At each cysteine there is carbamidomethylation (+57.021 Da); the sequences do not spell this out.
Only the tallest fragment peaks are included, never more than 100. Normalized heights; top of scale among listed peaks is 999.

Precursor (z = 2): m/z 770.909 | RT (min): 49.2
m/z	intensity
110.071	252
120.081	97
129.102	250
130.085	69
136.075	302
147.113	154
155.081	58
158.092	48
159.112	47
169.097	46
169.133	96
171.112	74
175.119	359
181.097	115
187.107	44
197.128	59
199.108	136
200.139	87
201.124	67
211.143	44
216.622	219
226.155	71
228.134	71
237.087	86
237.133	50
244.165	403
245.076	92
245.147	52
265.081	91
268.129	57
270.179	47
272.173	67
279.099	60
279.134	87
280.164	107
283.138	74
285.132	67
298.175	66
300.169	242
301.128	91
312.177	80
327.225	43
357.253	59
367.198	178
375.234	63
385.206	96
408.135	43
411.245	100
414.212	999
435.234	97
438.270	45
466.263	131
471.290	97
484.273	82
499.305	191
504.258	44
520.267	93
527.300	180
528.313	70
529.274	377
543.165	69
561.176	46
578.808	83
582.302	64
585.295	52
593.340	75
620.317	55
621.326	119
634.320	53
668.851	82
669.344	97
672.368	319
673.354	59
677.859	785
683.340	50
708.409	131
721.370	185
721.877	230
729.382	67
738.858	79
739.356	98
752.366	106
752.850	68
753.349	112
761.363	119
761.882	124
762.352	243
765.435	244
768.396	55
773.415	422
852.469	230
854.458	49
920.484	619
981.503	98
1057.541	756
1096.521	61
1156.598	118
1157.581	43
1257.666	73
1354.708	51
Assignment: VSPTVHFTPAEISR
Estimated confidence: confident, 99%
Mods: none
Share of listed intensity explained: 49%
Backbone bonds with an ion: 10 of 13
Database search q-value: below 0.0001
Species: Mus musculus
What each peak is: imm. H (110.071), imm. F (120.081), y1-NH3 (158.092), a2 (159.112), b2-H2O (169.097), int PT-CO (171.112), y1 (175.119), int PT-H2O (181.097), b2 (187.107), int PT (199.108), int TV (201.124), int VH (237.133), int PTV-H2O (280.164), int HF (285.132), int PTV (298.175), b4-H2O (367.198), y3 (375.234), b4 (385.206), b8^2 (435.234), b5-H2O (466.263), b5 (484.273), y9-H2O^2 (520.267), y9^2 (529.274), y10^2 (578.808), int PTVHF (582.302), a6 (593.340), y11-H2O^2 (620.317), b6 (621.326), y12-H2O^2 (668.851), y12-NH3^2 (669.344), y6 (672.368), y12^2 (677.859), y13^2 (721.370), y13^2 M+1 (721.877), b7 (768.396), y7 (773.415), y8 (920.484), y9 (1057.541), y10 (1156.598), y11 (1257.666), y12 (1354.708)

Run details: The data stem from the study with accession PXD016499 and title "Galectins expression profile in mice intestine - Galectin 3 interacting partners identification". Material from Mus musculus was analysed. Proteins were proteolysed with trypsin. Fragmentation type: HCD.